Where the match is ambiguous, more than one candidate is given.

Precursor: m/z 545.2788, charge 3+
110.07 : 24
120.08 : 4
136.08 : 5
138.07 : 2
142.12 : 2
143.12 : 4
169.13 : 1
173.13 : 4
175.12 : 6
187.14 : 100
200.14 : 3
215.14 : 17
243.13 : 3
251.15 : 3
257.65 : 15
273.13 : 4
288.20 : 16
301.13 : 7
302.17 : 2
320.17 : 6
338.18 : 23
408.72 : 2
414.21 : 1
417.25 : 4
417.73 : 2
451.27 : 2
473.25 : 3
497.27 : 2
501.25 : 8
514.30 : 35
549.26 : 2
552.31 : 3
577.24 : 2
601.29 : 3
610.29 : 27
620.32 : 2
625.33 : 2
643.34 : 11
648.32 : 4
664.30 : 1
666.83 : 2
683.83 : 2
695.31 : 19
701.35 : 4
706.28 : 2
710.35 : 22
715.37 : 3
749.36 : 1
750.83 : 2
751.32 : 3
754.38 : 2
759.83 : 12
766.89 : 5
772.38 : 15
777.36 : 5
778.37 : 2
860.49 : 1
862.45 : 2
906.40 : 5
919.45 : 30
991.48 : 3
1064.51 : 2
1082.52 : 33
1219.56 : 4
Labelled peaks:
175.12,y1+ +R
288.20,y2+ +L
417.25,y3+ +E
514.30,y4+ +P
257.65,y4++
643.34,y5+ +E
772.38,y6+ +E
919.45,y7+ +F
1082.52,y8+ +Y
610.29,y9++ +H
666.83,y10++ +L
710.35,y11++ +S
766.89,y12++ +L
215.14,b2+ +TL
302.17,b3+ +S
552.31,b5+ +LH
715.37,b6+ +Y
862.45,b7+ +F
991.48,b8+ +E
497.27,y4-NH3+
625.33,y5-H2O+
754.38,y6-H2O+
1064.51,y8-H2O+
601.29,y9-H2O++
701.35,y11-H2O++
187.14,a2+
243.13,internal EL
251.15,internal LH
273.13,internal HY-CO
301.13,internal HY
320.17,internal SLH-H2O
338.18,internal SLH
414.21,internal LHY
451.27,internal LSLH
501.25,internal SLHY
110.07,imm(H)
120.08,imm(F)
136.08,imm(Y)
Candidate: TLSLHYFEEPELR [confident]
Modifications: none | Precursor mass error: -0.1 ppm | Explained intensity: 83% | Bonds covered: 12 of 12 | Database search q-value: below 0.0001 | Protein's organism: Homo sapiens | Order not shown by the fragments: none

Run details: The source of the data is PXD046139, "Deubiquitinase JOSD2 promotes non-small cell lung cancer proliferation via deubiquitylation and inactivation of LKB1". Source organism: Homo sapiens. Cleavage enzyme: trypsin. Instrument = Q Exactive Plus; fragmentation = HCD.